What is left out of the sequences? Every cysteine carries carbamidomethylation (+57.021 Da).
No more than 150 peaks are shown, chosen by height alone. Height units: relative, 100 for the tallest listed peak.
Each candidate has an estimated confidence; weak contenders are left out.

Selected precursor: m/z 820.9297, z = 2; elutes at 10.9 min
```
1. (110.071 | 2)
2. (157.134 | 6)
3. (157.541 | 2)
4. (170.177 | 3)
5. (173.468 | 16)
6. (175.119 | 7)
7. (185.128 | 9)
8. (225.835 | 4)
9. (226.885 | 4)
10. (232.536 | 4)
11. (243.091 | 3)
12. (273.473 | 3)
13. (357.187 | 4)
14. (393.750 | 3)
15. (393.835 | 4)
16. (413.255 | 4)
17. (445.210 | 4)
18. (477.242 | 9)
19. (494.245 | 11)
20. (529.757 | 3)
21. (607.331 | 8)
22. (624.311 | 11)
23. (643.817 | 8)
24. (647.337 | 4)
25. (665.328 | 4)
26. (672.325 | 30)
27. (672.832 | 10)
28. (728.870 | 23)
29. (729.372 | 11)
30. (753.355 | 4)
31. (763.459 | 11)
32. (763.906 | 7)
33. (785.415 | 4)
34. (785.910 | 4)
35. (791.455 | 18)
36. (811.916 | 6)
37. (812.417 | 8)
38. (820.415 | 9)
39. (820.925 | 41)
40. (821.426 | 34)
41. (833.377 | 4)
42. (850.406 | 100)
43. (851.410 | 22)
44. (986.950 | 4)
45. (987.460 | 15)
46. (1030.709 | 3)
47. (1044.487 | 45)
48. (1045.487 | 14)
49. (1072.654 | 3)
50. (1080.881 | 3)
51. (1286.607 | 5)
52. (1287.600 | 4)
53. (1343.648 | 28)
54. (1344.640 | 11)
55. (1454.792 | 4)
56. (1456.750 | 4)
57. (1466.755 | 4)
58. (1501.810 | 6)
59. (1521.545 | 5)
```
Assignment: ALIGK[+114.0429]GHPEFSTNR
ID confidence: 99%
Also possible: none
Explained intensity: 82%
Cleavages seen: 11 of 13
Source protein: Ubiquitin carboxyl-terminal hydrolase 5 (Usp5, P56399)
Position in protein: 419-432
Ions assigned: 110.071 immonium H, 157.134 a2+, 175.119 y1+, 185.128 b2+, 357.187 internal GK[+114.0429]G, 477.242 y4+, 494.245 y8++, 624.311 y5+, 643.817 y10++, 672.325 y11++, 672.832 y11++ 13C, 728.870 y12++, 729.372 y12++ 13C, 753.355 y6+, 763.459 a7+, 785.415 y13++, 785.910 y13++ 13C, 791.455 b7+, 811.916 precursor-H2O++, 812.417 precursor-NH3++, 820.925 precursor++, 821.426 precursor++ 13C, 833.377 y7-NH3+, 850.406 y7+, 851.410 y7+ 13C, 987.460 y8+, 1044.487 y9+, 1045.487 y9+ 13C, 1286.607 y10+, 1287.600 y10+ 13C, 1343.648 y11+, 1344.640 y11+ 13C, 1456.750 y12+, 1466.755 b13+

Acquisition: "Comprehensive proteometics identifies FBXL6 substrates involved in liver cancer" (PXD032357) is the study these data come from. The sample derives from Mus musculus. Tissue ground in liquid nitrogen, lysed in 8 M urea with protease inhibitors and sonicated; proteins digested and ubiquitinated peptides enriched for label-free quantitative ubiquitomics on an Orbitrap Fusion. Digestion was done with trypsin. Precursors were fragmented using HCD; instrument: Orbitrap Fusion.